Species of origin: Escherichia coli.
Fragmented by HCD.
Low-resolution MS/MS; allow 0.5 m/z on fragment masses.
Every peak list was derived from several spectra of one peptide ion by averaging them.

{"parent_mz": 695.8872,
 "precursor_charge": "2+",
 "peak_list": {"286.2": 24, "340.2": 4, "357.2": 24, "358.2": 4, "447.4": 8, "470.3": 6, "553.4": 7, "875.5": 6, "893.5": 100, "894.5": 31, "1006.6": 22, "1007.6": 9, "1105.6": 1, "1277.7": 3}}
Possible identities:
1. LDGVIPGWTEGL[Label:13C(6)]K, probability 90%
Theoretical neutral mass: 1389.7599 Da; Taxon: Escherichia coli; Residues whose order the peaks leave open: D2-G3, P6-W8, T9-K13
Peak assignments: {"286.2": "b3", "357.2": "a4", "447.4": "y8++", "470.3": "a5", "553.4": "y5", "875.5": "y8-H2O", "893.5": "y8", "894.5": "y8 iso1", "1006.6": "y9", "1007.6": "y9 iso1", "1105.6": "y10", "1277.7": "y12"}